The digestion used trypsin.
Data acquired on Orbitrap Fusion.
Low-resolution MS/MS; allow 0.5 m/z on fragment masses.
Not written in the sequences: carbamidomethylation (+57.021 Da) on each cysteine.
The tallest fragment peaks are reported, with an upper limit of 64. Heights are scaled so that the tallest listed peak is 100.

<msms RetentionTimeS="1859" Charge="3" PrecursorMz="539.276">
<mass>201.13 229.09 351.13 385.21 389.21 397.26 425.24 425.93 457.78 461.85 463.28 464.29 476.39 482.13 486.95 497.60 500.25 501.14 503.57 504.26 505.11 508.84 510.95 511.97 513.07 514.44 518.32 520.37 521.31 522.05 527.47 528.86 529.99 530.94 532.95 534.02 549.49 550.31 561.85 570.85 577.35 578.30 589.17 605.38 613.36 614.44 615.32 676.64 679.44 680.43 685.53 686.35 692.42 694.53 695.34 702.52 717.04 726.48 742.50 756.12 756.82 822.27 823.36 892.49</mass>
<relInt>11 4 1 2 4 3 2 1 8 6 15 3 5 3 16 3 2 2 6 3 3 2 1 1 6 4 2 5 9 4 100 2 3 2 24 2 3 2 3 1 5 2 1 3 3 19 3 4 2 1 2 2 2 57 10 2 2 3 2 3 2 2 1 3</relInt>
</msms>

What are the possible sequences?
DLCEALHLSTSTIR (prob. 99%)

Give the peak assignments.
{"476.39": "y4", "577.35": "y5", "457.78": "y8²⁺", "514.44": "y9²⁺", "694.53": "y12²⁺", "463.28": "y12³⁺", "229.09": "b2", "518.32": "b4", "520.37": "b9²⁺", "201.13": "a2", "614.44": "b11²⁺ or y11²⁺", "578.30": "y5 iso1"}